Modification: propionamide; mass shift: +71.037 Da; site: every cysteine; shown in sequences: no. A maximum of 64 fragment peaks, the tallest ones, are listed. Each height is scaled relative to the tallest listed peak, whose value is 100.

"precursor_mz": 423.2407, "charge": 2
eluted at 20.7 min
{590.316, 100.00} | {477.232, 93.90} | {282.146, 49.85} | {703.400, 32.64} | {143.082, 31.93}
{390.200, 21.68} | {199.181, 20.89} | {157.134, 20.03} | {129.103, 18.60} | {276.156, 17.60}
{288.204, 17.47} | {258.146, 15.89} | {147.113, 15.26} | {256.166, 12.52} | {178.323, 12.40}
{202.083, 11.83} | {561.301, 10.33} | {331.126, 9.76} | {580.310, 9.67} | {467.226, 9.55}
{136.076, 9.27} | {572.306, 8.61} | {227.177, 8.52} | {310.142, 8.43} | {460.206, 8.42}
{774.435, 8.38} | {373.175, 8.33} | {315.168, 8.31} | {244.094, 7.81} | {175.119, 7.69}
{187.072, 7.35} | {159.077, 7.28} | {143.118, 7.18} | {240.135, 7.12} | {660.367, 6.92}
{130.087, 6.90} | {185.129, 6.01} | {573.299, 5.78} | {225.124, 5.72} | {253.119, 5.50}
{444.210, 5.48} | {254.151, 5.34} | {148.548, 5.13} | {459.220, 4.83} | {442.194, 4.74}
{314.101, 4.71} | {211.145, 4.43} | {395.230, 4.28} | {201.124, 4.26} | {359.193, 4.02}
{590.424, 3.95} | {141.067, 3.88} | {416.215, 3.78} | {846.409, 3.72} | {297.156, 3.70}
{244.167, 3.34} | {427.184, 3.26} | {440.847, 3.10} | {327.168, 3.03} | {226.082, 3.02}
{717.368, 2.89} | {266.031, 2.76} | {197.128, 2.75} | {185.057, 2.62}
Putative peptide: AAILSNEK, high
Formula: C36H64N10O13
Matched intensity: 67%
Backbone bonds with an ion: 7 of 7
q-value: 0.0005
Precursor neutral mass: 844.467 Da
Ions assigned: y1-H2O = 129.103, y1-NH3 = 130.087, b2 = 143.082, y1 = 147.113, int AI-CO = 157.134, int AI = 185.129, int IL-CO = 199.181, int LS = 201.124, int SN = 202.083, int NE-H2O = 226.082, int IL = 227.177, int NE = 244.094, b3 = 256.166, y2-H2O = 258.146, y2 = 276.156, int LSN-H2O = 297.156, int LSN = 315.168, int SNE = 331.126, y3-NH3 = 373.175, y3 = 390.200, int LSNE = 444.210, y4-H2O = 459.220, y4-NH3 = 460.206, y4 = 477.232, y5-H2O = 572.306, y5 = 590.316, y6 = 703.400, y7 = 774.435

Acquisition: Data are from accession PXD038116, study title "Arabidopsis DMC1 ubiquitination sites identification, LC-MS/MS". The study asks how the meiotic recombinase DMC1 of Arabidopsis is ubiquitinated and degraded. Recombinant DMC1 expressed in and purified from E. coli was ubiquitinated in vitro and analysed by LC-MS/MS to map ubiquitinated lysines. Sample details: organism: Arabidopsis thaliana; material: recombinant DMC1 protein purified from Escherichia coli; treatment: in vitro ubiquitination assay. The peptides result from digestion with trypsin. MS used: Orbitrap Fusion Lumos.